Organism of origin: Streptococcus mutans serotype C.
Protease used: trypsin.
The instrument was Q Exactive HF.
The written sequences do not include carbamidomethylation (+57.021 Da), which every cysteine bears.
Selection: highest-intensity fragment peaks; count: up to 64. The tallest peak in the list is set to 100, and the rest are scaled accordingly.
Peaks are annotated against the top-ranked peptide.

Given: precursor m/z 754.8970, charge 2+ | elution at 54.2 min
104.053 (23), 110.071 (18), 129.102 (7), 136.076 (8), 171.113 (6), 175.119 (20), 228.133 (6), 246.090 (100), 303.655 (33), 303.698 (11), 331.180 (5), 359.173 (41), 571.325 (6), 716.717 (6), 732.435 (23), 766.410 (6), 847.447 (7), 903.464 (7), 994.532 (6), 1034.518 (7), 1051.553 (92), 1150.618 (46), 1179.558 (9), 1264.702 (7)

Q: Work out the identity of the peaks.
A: b2 246.090, y9 1051.553, y10 1150.618, b3 359.173, immonium M 104.053, y6 732.435, y1 175.119, y9-NH3 1034.518, y8 994.532, NI internal 228.133, a3 331.180

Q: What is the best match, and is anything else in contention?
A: MNIVGFDQSTIKR
Probability: 99%

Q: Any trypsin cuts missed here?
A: 1 missed, following K12.